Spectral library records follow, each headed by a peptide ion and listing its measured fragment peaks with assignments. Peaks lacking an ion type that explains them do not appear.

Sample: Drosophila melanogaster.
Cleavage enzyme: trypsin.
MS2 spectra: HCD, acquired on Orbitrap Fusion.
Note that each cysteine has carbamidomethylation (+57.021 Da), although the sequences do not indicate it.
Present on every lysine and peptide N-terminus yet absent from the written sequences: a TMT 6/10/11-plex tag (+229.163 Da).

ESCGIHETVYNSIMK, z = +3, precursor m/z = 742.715
1313.693 : 42 "y9"
1184.652 : 70 "y8"
1167.630 : 23 "y8-17"
1083.604 : 67 "y7"
1042.482 : 39 "b7"
984.538 : 266 "y6"
967.510 : 28 "y6-17"
966.530 : 22 "y6-18"
913.440 : 75 "b6"
821.474 : 202 "y5"
804.449 : 33 "y5-17"
776.380 : 892 "b5"
748.385 : 463 "a5"
707.431 : 190 "y4"
703.336 : 22 "b10^2"
689.420 : 27 "y4-18"
663.296 : 521 "b4"
635.302 : 43 "a4"
621.802 : 38 "b9^2"
620.399 : 127 "y3"
612.797 : 64 "b9-18^2"
606.275 : 96 "b3"
578.281 : 28 "a3"
572.267 : 321 "b8^2"
563.263 : 559 "b8-18^2"
521.744 : 575 "b7^2"
507.316 : 387 "y2"
457.223 : 626 "b6^2"
448.217 : 26 "b6-18^2"
446.245 : 27 "b2"
376.275 : 262 "y1"
368.156 : 33 "int HET"
359.212 : 52 "b1"
350.146 : 65 "int HET-18"
331.218 : 22 "a1"
278.113 : 47 "int YN"
267.108 : 118 "int HE"
249.098 : 41 "int HE-18"
239.114 : 38 "int HE-28"
230.170 : 236 "cleaved tag"
201.123 : 34 "int TV"
136.075 : 63 "imm Y"
110.071 : 1000 "imm H"
Confidence in the match: 99%